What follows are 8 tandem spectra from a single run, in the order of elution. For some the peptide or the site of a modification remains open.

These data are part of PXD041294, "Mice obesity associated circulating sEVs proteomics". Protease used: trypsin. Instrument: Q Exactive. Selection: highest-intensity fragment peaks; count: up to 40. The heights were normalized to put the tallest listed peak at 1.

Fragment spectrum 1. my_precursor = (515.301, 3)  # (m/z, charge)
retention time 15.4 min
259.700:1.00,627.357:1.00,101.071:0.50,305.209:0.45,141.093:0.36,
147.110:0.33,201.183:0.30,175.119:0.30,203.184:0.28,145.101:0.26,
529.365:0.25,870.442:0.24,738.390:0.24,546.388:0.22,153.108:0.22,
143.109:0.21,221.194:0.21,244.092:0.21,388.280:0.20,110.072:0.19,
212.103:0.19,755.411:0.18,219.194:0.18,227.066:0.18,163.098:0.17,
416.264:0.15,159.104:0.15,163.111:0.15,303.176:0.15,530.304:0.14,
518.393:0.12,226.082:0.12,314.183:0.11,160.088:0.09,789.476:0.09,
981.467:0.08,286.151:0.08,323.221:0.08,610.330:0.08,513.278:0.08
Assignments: immonium Q 101.071 | y1 175.119 | y2-NH3 286.151 | y2 303.176 | y5(2+) 314.183 | y3 416.264 | y4-NH3 513.278 | a2 518.393 | b2-NH3 529.365 | y4 530.304 | b2 546.388 | y5-NH3 610.330 | y5 627.357 | y6-NH3 738.390 | y6 755.411 | b4 789.476 | y7 870.442 | y8-NH3 981.467
Possible sequences:
1. K[iTRAQ8plex]LQDQPNIQR (prob. 55%)
2. [iTRAQ8plex]-KLQDQPNIQR (prob. 45%)

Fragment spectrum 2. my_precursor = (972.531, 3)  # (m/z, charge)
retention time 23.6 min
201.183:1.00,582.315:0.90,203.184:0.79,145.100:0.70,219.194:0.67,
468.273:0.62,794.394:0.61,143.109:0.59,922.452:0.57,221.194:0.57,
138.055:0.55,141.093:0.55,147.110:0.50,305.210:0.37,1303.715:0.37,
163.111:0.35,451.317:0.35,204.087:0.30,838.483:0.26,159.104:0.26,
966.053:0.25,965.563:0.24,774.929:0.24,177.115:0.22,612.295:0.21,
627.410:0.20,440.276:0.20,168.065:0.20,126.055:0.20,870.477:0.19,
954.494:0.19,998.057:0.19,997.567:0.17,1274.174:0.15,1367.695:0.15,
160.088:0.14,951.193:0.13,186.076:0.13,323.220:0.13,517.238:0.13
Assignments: cleaved tag 305.210 | a1 440.276 | y1 451.317 | b1 468.273 | b2 582.315 | int. PPK[iTRAQ8plex] 627.410 | b8(2+) 774.929 | b4 794.394 | y5 838.483 | b5 922.452 | y13(2+) 997.567 | y10 1367.695
Possible sequences:
1. [iTRAQ8plex]-YNPDQPPK[iTRAQ8plex]P[Oxidation]GMIDSATQK[iTRAQ8plex] (prob. 50%)
2. [iTRAQ8plex]-YNPDQPPK[iTRAQ8plex]PGM[Oxidation]IDSATQK[iTRAQ8plex] (prob. 30%)

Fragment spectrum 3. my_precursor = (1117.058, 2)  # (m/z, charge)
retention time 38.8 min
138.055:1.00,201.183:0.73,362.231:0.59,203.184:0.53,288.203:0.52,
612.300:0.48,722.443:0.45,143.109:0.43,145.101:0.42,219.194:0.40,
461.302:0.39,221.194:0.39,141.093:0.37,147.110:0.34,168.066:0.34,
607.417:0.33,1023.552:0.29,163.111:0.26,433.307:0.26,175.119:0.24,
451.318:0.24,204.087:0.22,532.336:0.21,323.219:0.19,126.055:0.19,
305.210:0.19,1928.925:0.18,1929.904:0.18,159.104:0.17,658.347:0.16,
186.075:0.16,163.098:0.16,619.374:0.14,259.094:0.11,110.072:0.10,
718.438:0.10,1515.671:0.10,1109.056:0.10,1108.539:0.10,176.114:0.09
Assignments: cleaved tag 305.210 | b1 362.231 | a2 433.307 | y1 451.318 | b2 461.302 | b3 532.336 | y2 607.417 | b4 619.374 | b5 718.438 | y3 722.443 | y5 1023.552 | parent-NH3(2+) 1108.539 | y9 1515.671
Possible sequences:
1. [+304.2054]-GVASVC[+45.9877]VEDWN[+0.9840]N[+0.9840]RK[+304.2054] (prob. 90%)

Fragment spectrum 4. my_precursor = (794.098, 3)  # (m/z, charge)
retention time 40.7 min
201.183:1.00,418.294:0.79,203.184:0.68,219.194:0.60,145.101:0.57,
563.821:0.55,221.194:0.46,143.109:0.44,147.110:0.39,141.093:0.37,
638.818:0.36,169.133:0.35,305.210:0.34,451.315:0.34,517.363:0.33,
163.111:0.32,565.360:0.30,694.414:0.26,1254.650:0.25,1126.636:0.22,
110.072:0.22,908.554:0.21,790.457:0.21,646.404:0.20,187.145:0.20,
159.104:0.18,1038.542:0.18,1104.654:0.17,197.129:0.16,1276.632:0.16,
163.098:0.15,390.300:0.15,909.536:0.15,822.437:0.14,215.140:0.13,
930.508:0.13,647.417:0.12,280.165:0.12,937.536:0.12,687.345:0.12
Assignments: none made
Possible sequences: no confident match

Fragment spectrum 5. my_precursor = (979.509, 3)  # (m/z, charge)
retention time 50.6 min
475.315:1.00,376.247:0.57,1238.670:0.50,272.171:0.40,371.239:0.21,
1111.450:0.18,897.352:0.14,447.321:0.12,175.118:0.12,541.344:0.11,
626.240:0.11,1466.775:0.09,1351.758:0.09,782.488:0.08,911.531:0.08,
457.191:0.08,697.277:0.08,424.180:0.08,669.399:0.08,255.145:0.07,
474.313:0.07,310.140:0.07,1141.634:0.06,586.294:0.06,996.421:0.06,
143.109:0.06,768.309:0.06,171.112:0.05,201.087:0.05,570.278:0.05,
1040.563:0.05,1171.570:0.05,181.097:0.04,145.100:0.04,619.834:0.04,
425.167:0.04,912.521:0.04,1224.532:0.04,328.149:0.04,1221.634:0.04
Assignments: int. GL 171.112 | y1 175.118 | int. AE 201.087 | y2-NH3 255.145 | y2 272.171 | int. PTE-H2O 310.140 | int. PTE 328.149 | y3 371.239 | b1 376.247 | int. PPNN[Deamidated] 424.180 | a2 447.321 | int. PTEE 457.191 | b2 475.315 | y5 541.344 | int. PTEEL 570.278 | y11(2+) 619.834 | int. PPNN[Deamidated]SN[Deamidated] 626.240 | y6 669.399 | y7 782.488 | y8 911.531 | y9 1040.563 | y10 1141.634 | b9 1171.570 | y11-NH3 1221.634 | y11 1238.670 | y12 1351.758 | y13 1466.775
Possible sequences:
1. [iTRAQ8plex]-AVPPNN[Deamidated]SN[Deamidated]AAEVDLPTEELQGLVPR (prob. 35%)
2. [iTRAQ8plex]-AVPPN[Deamidated]NSN[Deamidated]AAEVDLPTEELQGLVPR (prob. 30%)
3. [iTRAQ8plex]-AVPPN[Deamidated]N[Deamidated]SNAAEVDLPTEELQGLVPR (prob. 30%)

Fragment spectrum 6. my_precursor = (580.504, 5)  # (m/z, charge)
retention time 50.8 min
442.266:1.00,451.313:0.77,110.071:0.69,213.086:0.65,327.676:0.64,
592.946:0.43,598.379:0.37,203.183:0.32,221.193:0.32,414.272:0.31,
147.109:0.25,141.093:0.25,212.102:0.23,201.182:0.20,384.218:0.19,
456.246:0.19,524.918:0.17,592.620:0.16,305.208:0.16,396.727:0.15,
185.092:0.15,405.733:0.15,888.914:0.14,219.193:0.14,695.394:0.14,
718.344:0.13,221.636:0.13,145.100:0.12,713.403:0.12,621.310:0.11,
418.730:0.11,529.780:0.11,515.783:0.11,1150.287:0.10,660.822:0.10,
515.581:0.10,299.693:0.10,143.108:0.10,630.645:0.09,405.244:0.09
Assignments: immonium H 110.071 | int. SP 185.092 | int. PN 212.102 | int. PD 213.086 | b1(2+) 221.636 | y2(2+) 299.693 | cleaved tag 305.208 | b3(2+) 327.676 | b4(2+) 384.218 | y4-NH3(2+) 396.727 | y4(2+) 405.244 | a1 414.272 | b5-H2O(2+) 418.730 | b1 442.266 | y1 451.313 | b6(2+) 456.246 | b11(3+) 524.918 | b7(2+) 529.780 | b13(3+) 592.946 | y2 598.379 | b14(3+) 630.645 | b9(2+) 660.822 | y3-NH3 695.394 | b10(2+) 718.344 | b13(2+) 888.914
Possible sequences:
1. [iTRAQ8plex]-HPDLSGFFDN[Deamidated]HFGLISPNFK[iTRAQ8plex] (prob. 80%)
2. [iTRAQ8plex]-HPDLSGFFDNHFGLISPN[Deamidated]FK[iTRAQ8plex] (prob. 20%)

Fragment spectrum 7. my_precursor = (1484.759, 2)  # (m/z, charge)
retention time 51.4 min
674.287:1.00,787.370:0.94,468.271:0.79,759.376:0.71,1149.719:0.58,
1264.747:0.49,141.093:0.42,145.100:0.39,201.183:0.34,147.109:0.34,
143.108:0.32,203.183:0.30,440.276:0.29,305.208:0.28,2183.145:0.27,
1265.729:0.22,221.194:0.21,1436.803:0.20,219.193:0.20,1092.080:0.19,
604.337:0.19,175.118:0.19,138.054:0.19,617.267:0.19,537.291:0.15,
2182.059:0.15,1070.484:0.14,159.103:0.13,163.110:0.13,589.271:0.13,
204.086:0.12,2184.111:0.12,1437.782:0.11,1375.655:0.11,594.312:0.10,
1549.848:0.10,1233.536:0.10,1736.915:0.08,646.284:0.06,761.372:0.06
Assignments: y1 175.118 | cleaved tag 305.208 | a1 440.276 | b1 468.271 | a2 589.271 | y5 604.337 | b2 617.267 | a3 646.284 | b3 674.287 | a4 759.376 | b4 787.370 | b7 1070.484 | y7 1149.719 | b8 1233.536 | y8 1264.747 | y10 1436.803
Possible sequences:
1. [+304.2054]-YC[+45.9877]GLPGEYWLGN[+0.9840]DK[+304.2054]ISQLTR (prob. 90%)

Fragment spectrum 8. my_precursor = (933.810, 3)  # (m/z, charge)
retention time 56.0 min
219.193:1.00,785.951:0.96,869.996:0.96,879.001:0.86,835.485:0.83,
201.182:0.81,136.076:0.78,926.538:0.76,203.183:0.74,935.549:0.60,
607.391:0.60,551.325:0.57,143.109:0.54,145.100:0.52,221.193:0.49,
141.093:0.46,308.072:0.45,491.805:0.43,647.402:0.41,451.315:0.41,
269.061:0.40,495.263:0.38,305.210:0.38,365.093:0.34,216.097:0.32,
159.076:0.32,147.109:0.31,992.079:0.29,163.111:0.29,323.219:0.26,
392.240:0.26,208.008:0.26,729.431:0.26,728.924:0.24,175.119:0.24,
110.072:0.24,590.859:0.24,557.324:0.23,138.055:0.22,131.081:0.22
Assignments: int. TG-CO 131.081 | immonium Y 136.076 | int. TG 159.076 | int. TGG 216.097 | y2 269.061 | cleaved tag 305.210 | y3-H2O 308.072 | y4-H2O 365.093 | b1 392.240 | b4(2+) 491.805 | b6(2+) 590.859 | b7(2+) 647.402 | b8(2+) 728.924 | b8(2+) isotope 729.431 | b9(2+) 785.951 | b10(2+) 835.485 | b11-H2O(2+) 869.996 | b11(2+) 879.001 | b12-H2O(2+) 926.538 | b12(2+) 935.549 | b13(2+) 992.079
Possible sequences:
1. [+304.2054]-STGK[+304.2054]PTLYNVSLIMSDTGGTC[+45.9877] (prob. 90%)